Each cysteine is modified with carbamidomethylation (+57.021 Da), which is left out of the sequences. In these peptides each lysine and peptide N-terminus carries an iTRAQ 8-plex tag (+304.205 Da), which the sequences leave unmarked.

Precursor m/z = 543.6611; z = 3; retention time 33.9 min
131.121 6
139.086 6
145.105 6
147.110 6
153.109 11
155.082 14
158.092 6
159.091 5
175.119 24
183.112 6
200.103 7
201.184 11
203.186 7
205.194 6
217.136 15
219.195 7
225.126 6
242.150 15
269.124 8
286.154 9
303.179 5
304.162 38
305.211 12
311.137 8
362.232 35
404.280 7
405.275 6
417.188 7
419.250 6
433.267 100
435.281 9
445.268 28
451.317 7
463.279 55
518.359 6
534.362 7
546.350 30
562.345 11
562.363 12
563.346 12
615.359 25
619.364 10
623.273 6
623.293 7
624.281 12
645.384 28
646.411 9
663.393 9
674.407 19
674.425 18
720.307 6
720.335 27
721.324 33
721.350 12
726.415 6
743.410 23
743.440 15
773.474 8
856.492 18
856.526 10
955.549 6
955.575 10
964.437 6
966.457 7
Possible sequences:
#1 QIQVLQAQLQR, 99%
Matched intensity: 32%
Backbone bonds with an ion: 8 of 10
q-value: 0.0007
Source protein: FHA domain-containing protein (SLMAP, A0ABI7ZV68)
Protein positions: 561-571
Observed mass: 1627.961 Da
Stretches of unproven order: A7-L9
Assignments:
131.121 6 ?
139.086 6 ?
145.105 6 ?
147.110 6 ?
153.109 11 ?
155.082 14 ?
158.092 6 y1-NH3
159.091 5 ?
175.119 24 y1
183.112 6 ?
200.103 7 ?
201.184 11 ?
203.186 7 ?
205.194 6 ?
217.136 15 ?
219.195 7 ?
225.126 6 ?
242.150 15 ?
269.124 8 ?
286.154 9 ?
303.179 5 y2
304.162 38 ?
305.211 12 cleaved tag
311.137 8 ?
362.232 35 ?
404.280 7 ?
405.275 6 a1
417.188 7 ?
419.250 6 ?
433.267 100 b1
435.281 9 ?
445.268 28 ?
451.317 7 ?
463.279 55 ?
518.359 6 a2
534.362 7 ?
546.350 30 b2
562.345 11 ?
562.363 12 ?
563.346 12 ?
615.359 25 y5
619.364 10 ?
623.273 6 ?
623.293 7 ?
624.281 12 ?
645.384 28 ?
646.411 9 a3
663.393 9 ?
674.407 19 b3
674.425 18 ?
720.307 6 ?
720.335 27 ?
721.324 33 ?
721.350 12 ?
726.415 6 ?
743.410 23 y6
743.440 15 ?
773.474 8 b4
856.492 18 y7
856.526 10 ?
955.549 6 y8
955.575 10 ?
964.437 6 ?
966.457 7 ?

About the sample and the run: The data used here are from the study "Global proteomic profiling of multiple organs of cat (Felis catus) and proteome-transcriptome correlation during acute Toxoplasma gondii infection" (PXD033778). Organism of origin: Felis catus. Experimental condition: time: 7 days post-infection. The enzyme used for digestion was trypsin. The mass spectrometer used for acquisition was TripleTOF 5600.